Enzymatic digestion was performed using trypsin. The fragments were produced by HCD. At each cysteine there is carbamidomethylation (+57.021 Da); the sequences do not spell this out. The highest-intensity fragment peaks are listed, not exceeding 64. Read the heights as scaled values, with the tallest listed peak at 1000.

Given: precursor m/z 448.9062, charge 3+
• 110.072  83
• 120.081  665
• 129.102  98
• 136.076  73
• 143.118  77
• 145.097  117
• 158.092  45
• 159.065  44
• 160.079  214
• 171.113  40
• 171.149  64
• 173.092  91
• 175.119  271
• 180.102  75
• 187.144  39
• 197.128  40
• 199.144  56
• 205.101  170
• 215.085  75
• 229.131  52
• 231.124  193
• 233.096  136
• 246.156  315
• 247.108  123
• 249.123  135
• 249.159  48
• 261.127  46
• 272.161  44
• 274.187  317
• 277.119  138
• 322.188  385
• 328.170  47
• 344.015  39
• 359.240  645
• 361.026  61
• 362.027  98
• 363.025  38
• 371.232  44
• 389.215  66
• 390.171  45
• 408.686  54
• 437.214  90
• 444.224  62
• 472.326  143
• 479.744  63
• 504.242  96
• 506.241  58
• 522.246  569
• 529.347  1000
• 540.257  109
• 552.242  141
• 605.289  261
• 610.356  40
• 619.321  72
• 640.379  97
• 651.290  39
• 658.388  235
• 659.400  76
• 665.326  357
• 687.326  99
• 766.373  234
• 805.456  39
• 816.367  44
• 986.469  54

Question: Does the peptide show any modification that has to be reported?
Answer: Yes, the peptide has cyclisation to pyroglutamate on the N-terminus.

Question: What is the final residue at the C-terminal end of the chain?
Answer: That is arginine (R).

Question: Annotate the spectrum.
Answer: 175.119 (y(1)), 246.156 (y(2)), 359.240 (y(3)), 472.326 (y(4)), 529.347 (y(5)), 658.388 (y(6)), 805.456 (y(7)), 540.257 (b(4)), 687.326 (b(5)), 816.367 (b(6)), 408.686 (b(6)++), 986.469 (b(8)), 158.092 (y(1)-NH3), 229.131 (y(2)-NH3), 640.379 (y(6)-H2O), 522.246 (b(4)-H2O), 247.108 (a(2)), 143.118 (int. GL-CO), 171.113 (int. GL), 249.123 (int. FE-CO), 277.119 (int. FE), 110.072 (imm(H)), 120.081 (imm(F)), 136.076 (imm(Y))

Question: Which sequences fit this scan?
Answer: [Gln->pyro-Glu]-QYKHFEGLIAR
ID confidence: secure

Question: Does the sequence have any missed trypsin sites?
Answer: The chain stayed uncut after K3, which makes 1.

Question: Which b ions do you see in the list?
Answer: b4, b5, b6 and b8.